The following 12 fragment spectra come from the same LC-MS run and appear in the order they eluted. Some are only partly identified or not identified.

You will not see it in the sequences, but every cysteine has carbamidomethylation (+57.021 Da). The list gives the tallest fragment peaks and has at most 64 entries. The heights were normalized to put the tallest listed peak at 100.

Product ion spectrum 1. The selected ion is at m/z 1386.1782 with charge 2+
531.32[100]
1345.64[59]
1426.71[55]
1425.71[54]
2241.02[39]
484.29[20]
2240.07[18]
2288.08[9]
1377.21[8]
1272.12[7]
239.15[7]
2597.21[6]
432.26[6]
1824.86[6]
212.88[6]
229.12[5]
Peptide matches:
1. VEVRPASQFSEDYTSKNWDVSGLR picked at isotope +1 (0.85)
2. VEVRPASQFSEDYTSKN[Deamidated]WDVSGLR (0.05)
Mods: none | Chemical formula: C121H184N34O41 | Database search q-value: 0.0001 | Stretches of unproven order: V1-E2, V3-R4, P5-D12, Y13-K16, N17-D19, S21-R24
Peaks accounted for, assuming the first: 229.12 = b2; 432.26 = y4; 484.29 = b4; 531.32 = y5; 1345.64 = b12; 1425.71 = y12; 1426.71 = y12 M+1; 1824.86 = b16

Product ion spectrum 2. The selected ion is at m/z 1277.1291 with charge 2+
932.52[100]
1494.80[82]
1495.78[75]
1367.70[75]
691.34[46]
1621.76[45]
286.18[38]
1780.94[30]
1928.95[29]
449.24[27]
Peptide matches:
1. TALAGEDDDAVKTAFDKLNQSQSK picked at isotope +1 (0.60)
Peaks accounted for: 286.18 = b3; 449.24 = y4; 691.34 = y6; 932.52 = y8; 1494.80 = y13

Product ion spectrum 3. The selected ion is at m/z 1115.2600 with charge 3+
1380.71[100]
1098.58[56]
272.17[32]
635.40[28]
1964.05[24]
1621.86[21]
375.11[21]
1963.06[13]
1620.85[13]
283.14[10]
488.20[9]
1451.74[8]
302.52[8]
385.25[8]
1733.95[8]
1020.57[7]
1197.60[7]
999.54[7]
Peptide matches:
1. DSGDILLERPTPGVAVLTQPGQPNHDLHLPR picked at isotope +1 (0.90)
Mods: none | Chemical formula: C146H236N44O46 | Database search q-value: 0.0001 | Stretches of unproven order: D1-D4, L6-T11, P12-V16, T18-Q19, P20-Q22, P23-D26, L27-H28, P30-R31
Peaks accounted for: 272.17 = y2; 283.14 = int. QPG; 375.11 = b4; 385.25 = y3; 488.20 = b5; 635.40 = y5; 1098.58 = y9; 1197.60 = b11; 1380.71 = y12; 1620.85 = b16; 1621.86 = b16 M+1; 1733.95 = b17; 1963.06 = b19; 1964.05 = b19 M+1

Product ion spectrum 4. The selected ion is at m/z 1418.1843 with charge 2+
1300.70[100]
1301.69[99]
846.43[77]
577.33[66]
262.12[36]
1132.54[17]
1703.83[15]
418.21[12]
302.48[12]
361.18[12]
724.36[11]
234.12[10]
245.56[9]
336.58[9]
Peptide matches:
1. NFVGLADGTQEWTDPATGKPGDGPLYK picked at isotope +1 (0.85)
2. NFVGLADGTQ[Deamidated]EWTDPATGKPGDGPLYK (0.05)
Mods: none | Chemical formula: C127H188N32O42 | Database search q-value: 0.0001 | Stretches of unproven order: N1-F2, L5-D14, P15-K19, P20-D22, G23-K27
Peaks accounted for, assuming the first: 234.12 = a2; 262.12 = b2; 361.18 = b3; 418.21 = b4; 577.33 = y5; 846.43 = y8; 1300.70 = y13

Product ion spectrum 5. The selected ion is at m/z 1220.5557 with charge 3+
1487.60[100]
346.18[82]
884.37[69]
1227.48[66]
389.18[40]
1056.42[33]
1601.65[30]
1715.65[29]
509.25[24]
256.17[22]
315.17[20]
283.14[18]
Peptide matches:
1. ATAALYYYTPYQPNAAALNNPYGNGDGCSAYGNR picked at isotope +1 (0.55)
Peaks accounted for: 256.17 = int. AAL; 283.14 = int. PNA; 315.17 = b4; 346.18 = y3; 389.18 = int. PYQ; 509.25 = y4; 884.37 = y8; 1056.42 = y10; 1227.48 = y12; 1487.60 = y14; 1601.65 = y15

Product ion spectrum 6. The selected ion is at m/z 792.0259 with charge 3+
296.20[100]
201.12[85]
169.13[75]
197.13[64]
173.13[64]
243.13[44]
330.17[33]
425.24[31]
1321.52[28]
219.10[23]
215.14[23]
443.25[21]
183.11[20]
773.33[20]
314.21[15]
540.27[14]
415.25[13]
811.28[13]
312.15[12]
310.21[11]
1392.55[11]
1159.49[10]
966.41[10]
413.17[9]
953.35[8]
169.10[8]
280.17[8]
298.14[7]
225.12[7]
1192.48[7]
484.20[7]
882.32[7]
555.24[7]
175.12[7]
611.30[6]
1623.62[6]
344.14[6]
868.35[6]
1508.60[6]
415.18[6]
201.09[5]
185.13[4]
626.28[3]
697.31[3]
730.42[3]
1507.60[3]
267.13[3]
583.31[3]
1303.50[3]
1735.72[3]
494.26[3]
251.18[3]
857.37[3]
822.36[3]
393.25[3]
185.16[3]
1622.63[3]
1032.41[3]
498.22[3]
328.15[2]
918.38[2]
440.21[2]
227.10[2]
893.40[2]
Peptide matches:
1. LSLEPVLDDAPAAEAAPAEDAAAE with a calcium ion in place of two protons (+37.947 Da) (unlocalised) (0.90)
Peaks accounted for: 169.10 = int. AP; 169.13 = int. PV-CO; 173.13 = a2; 183.11 = b2-H2O; 197.13 = int. PV; 201.09 = y2-H2O; 201.12 = b2; 215.14 = int. LE-CO; 219.10 = y2; 225.12 = int. LE-H2O; 227.10 = int. EP; 243.13 = int. LE; 296.20 = b3-H2O; 310.21 = int. PVL; 312.15 = int. SLE-H2O; 314.21 = b3; 330.17 = int. SLE; 344.14 = int. LDD; 415.25 = a4; 425.24 = b4-H2O; 440.21 = int. PAAEA; 443.25 = b4; 540.27 = int. PVLDD; 611.30 = int. PVLDDA; 811.28 = y8; 882.32 = y9; 953.35 = y10; 1303.50 = y14-H2O; 1321.52 = y14; 1392.55 = y15; 1507.60 = y16; 1622.63 = y17; 1735.72 = y18

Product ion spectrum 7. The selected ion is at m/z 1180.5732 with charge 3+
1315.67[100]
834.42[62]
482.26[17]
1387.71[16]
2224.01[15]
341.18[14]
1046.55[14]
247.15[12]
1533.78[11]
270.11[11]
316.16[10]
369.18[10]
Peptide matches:
1. FVSLWSSAQERPSDDAEVFAPGDVLPVSGTSMR picked at isotope +2 (0.55)
Peaks accounted for: 247.15 = b2; 270.11 = int. PGD; 316.16 = b3-H2O; 341.18 = int. PVSG; 369.18 = y7^2+; 482.26 = int. PGDVL; 834.42 = y8; 1046.55 = y10; 1315.67 = y13; 1533.78 = y15

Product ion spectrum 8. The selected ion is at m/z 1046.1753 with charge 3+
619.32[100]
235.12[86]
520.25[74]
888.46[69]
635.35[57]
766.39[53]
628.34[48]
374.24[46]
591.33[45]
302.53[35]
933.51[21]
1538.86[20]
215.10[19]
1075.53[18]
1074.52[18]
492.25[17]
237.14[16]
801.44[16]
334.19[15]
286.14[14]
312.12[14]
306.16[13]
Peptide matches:
1. VDAPHVFPM[Oxidation]AGPPMFLRDELFDFN[Deamidated]GLGK picked at isotope +2 (0.40)
2. VDAPHVFPM[Oxidation]AGPPMFLRDELFDFNGLGK picked at isotope +3 (0.10)
3. VDAPHVFPMAGPPM[Oxidation]FLRDELFDFNGLGK picked at isotope +3 (0.10)
Peaks accounted for, assuming the first: 215.10 = b2; 286.14 = b3; 306.16 = int. APH; 374.24 = y4; 492.25 = a5; 520.25 = b5; 591.33 = a6; 619.32 = b6; 766.39 = b7

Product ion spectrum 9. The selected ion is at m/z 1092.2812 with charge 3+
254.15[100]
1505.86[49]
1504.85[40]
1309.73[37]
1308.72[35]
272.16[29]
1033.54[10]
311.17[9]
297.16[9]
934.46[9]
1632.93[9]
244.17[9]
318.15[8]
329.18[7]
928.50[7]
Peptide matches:
1. GTIVGPGYVLEVLDVQKPVPGLISHTVEVTR picked at isotope +2 (0.55)
Peaks accounted for: 244.17 = a3; 254.15 = b3-H2O; 272.16 = b3; 311.17 = int. VGPG; 318.15 = int. PGY; 928.50 = y8; 1308.72 = y12; 1309.73 = y12 M+1; 1504.85 = y14; 1505.86 = y14 M+1; 1632.93 = y15

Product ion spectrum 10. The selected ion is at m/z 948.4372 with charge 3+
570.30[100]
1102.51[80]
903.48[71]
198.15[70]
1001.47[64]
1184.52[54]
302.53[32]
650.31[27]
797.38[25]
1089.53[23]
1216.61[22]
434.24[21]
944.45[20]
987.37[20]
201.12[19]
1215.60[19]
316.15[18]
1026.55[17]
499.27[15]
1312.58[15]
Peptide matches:
1. RGDGIAPESADDWADALTGFFSESATR picked at isotope +1 (0.90)
Mods: none | Chemical formula: C122H180N34O45 | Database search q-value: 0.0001 | Stretches of unproven order: R1-I5, P7-D12, W13-A16, S22-E23, S24-R27
Peaks accounted for: 434.24 = y4; 499.27 = b5; 570.30 = b6; 650.31 = y6; 797.38 = y7; 944.45 = y8; 1001.47 = y9; 1102.51 = y10; 1184.52 = b12; 1215.60 = y11; 1216.61 = y11 M+1

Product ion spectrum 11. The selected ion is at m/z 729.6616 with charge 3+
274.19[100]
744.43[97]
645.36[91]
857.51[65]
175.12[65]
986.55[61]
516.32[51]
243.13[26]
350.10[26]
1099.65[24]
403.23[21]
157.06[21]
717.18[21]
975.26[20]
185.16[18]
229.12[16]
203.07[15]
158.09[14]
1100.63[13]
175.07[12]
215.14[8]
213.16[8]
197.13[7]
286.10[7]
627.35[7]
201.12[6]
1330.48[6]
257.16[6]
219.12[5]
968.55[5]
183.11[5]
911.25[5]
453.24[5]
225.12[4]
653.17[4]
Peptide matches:
1. SDM[Oxidation]VDDEEILELVELEVR, carrying a calcium ion in place of two protons (+37.947 Da) at an undetermined site (0.90)
Peaks accounted for: 158.09 = y1-NH3; 175.07 = a2; 175.12 = y1; 185.16 = int. LV-CO; 201.12 = int. VE-CO; 203.07 = b2; 213.16 = int. LV; 215.14 = int. EI-CO; 225.12 = int. EI-H2O; 229.12 = int. VE; 243.13 = int. EI; 257.16 = y2-NH3; 274.19 = y2; 286.10 = b3-CH4SO; 350.10 = b3; 403.23 = y3; 516.32 = y4; 627.35 = y5-H2O; 645.36 = y5; 653.17 = b6-CH4SO; 717.18 = b6; 744.43 = y6; 857.51 = y7; 968.55 = y8-H2O; 975.26 = b8; 986.55 = y8; 1099.65 = y9; 1330.48 = b11

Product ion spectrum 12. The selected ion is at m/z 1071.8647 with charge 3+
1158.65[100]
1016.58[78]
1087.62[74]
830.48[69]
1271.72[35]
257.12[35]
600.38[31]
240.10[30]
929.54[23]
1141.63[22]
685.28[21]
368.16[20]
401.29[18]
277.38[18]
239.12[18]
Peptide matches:
1. TTGYFDPDEFDAVQQQVLAASVTEGAALLR picked at isotope +1 (0.85)
Mods: none | Chemical formula: C142H218N36O49 | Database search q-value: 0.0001 | Stretches of unproven order: T1-D6, P7-V17, T23-E24, G25-A27, L28-R30
Peaks accounted for: 257.12 = int. QQ; 401.29 = y3; 600.38 = y6; 685.28 = b6; 830.48 = y8; 929.54 = y9; 1016.58 = y10; 1087.62 = y11; 1141.63 = y12-NH3; 1158.65 = y12; 1271.72 = y13

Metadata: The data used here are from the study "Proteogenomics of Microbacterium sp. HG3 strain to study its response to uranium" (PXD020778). The material is from Microbacterium sp. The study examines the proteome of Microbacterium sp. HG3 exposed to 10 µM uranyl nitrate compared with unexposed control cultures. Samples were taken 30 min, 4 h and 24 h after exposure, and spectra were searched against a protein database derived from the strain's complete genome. For digestion, trypsin was used. Spectra from Q Exactive HF.